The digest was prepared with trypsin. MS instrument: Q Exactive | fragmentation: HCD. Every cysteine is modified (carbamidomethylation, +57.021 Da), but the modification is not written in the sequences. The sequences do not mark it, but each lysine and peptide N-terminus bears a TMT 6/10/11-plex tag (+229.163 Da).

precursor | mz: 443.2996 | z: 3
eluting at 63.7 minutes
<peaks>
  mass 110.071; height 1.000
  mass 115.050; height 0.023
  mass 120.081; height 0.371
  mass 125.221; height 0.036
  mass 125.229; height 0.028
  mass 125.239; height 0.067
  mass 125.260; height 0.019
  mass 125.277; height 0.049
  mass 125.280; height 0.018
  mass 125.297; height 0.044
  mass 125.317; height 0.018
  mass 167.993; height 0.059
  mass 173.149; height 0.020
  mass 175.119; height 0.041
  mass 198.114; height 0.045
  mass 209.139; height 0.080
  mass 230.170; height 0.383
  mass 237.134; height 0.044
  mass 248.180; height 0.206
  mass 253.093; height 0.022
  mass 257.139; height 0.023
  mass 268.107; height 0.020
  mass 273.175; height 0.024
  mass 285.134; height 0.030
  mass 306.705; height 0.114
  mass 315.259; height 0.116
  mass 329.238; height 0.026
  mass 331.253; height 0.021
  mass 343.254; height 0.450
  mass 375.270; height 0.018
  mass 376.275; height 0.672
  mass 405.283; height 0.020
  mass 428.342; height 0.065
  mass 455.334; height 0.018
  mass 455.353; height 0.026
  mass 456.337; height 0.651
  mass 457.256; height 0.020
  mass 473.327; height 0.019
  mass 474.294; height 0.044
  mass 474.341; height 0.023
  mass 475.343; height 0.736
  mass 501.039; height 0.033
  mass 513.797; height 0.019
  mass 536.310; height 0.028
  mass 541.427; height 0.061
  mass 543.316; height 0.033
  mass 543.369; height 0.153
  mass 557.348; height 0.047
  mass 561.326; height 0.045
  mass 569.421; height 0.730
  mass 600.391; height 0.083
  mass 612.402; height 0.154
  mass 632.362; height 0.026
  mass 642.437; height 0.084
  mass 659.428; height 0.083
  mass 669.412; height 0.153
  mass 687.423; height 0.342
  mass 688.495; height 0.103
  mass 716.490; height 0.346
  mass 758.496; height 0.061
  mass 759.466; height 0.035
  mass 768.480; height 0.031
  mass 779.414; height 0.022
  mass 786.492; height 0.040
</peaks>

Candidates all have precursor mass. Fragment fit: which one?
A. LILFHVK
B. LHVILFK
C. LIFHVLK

Answer: A
b and y ions matched to peaks: 9 for A, 2 for B and 3 for C.

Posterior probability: 99%
Peak annotations: 110.071 is Imm-H, 120.081 is Imm-F, 209.139 is internal HV-CO, 230.170 is intact tag, 237.134 is internal HV, 257.139 is internal FH-CO, 285.134 is internal FH, 306.705 is y3++, 315.259 is a1, 343.254 is b1, 376.275 is y1, 428.342 is a2, 456.337 is b2, 475.343 is y2, 541.427 is a3, 569.421 is b3, 612.402 is y3, 688.495 is a4, 716.490 is b4, 759.466 is y4